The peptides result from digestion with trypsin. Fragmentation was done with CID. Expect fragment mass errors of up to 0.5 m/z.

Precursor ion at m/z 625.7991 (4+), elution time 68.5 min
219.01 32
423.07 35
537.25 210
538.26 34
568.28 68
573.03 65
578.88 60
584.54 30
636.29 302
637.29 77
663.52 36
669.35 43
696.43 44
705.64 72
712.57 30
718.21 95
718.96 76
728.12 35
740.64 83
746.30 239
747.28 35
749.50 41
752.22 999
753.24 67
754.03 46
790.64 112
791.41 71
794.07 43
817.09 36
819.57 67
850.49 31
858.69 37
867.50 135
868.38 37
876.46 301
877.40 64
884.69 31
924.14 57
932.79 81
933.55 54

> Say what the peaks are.
y4 = 537.25, y5 = 636.29, y6 = 749.50, y15²⁺ = 884.69, y19³⁺ = 752.22, b14²⁺ = 819.57, b15²⁺ = 876.46, b16²⁺ = 932.79, y19-H2O³⁺ = 746.30, b15-H2O²⁺ = 867.50, a2 = 219.01, y4 M+1 = 538.26, y5 M+1 = 637.29

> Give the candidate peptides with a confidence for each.
DMTFTHEGNKTFIDNLVNFEK
Confidence: 0.99